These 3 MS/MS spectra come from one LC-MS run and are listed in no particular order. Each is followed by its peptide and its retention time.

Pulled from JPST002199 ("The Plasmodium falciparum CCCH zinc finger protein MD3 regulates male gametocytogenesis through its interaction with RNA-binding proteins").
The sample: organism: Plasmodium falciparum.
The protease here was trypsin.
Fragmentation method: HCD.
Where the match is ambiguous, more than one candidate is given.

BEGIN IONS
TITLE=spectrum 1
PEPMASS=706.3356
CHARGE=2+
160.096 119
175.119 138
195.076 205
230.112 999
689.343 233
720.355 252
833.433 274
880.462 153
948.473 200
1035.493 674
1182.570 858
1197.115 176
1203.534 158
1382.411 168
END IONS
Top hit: TQFSDLSEITDR - almost certain
Labelled peaks: b2 (230.112) | y10 (1182.570) | y9 (1035.493) | y7 (833.433) | y6 (720.355) | y8 (948.473) | y1 (175.119)
Recorded at 31.3 min

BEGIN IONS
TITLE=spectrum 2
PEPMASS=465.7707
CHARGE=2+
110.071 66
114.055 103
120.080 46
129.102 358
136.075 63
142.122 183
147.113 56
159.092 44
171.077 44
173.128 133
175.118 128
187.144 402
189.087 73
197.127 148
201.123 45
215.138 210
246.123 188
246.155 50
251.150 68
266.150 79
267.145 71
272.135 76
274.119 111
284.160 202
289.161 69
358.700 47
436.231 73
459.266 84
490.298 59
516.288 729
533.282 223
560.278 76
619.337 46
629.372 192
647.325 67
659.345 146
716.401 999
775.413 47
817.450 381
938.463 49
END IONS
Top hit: ITSIGGINR - almost certain
Labelled peaks: y7 (716.401) | y5 (516.288) | a2 (187.144) | y8 (817.450) | b2 (215.138) | b3-H2O (284.160) | y6 (629.372) | b2-H2O (197.127) | int SI-CO (173.128) | y1 (175.118) | y4 (459.266) | y2-NH3 (272.135) | int TS (189.087) | y2 (289.161) | y7++ (358.700) | int SI (201.123) | int TS-H2O (171.077)
Recorded at 22.5 min

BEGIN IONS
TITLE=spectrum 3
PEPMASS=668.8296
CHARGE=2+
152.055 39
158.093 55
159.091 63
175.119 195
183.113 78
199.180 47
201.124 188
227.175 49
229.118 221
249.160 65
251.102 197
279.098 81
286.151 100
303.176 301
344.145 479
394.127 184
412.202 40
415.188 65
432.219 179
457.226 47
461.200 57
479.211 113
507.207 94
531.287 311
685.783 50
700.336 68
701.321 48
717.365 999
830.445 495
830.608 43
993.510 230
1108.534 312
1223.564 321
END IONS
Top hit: IDDYLWVEQR - almost certain
Labelled peaks: y5 (717.365) | y6 (830.445) | b3 (344.145) | y9 (1223.564) | y8 (1108.534) | y4 (531.287) | y2 (303.176) | y7 (993.510) | b2 (229.118) | int DY-CO (251.102) | y1 (175.119) | a2 (201.124) | y3 (432.219) | a4 (479.211) | y2-NH3 (286.151) | b4 (507.207) | int DY (279.098) | y5-NH3 (700.336) | y3-NH3 (415.188) | Imm-W (159.091) | y1-NH3 (158.093)
Recorded at 33.8 min